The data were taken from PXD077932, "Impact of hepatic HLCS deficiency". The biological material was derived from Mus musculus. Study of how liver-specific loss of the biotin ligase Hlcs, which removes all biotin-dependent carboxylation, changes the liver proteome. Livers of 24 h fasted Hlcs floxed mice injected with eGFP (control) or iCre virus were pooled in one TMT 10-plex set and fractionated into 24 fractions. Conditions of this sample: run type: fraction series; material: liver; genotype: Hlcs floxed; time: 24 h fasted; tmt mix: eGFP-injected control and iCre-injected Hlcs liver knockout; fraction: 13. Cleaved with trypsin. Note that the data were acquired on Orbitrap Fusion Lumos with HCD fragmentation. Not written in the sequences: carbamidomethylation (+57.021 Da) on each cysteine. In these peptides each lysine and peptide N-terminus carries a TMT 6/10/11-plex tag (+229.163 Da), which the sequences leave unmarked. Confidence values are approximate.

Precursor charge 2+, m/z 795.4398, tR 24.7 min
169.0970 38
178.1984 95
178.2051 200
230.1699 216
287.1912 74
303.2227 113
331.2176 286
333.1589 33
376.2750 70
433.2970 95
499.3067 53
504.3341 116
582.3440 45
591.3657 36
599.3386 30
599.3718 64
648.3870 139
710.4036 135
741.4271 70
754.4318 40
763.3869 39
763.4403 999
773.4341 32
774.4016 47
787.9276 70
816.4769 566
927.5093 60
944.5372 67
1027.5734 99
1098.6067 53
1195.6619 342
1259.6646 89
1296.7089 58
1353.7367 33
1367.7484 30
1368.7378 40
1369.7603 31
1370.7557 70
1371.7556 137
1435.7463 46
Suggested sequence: TPAM[Oxidation]QPAGSAGK, 0.99
Elemental formula: C62[13C]8H118N16[15N]2O21S
Calculated mass: 1588.8649 Da
Share of listed intensity explained: 75%
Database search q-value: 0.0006
Fragment matches:
230.1699,whole tag
303.2227,a1
331.2176,b1
376.2750,y1
433.2970,y2
499.3067,b3
504.3341,y3
582.3440,b4-CH4SO
591.3657,y4
648.3870,y5
710.4036,b5-CH4SO
763.4403,prec-CH4SO 2+
774.4016,b5
816.4769,y7
927.5093,y8-NH3
944.5372,y8
1027.5734,y9-CH4SO
1098.6067,y10-CH4SO
1195.6619,y11-CH4SO
1259.6646,y11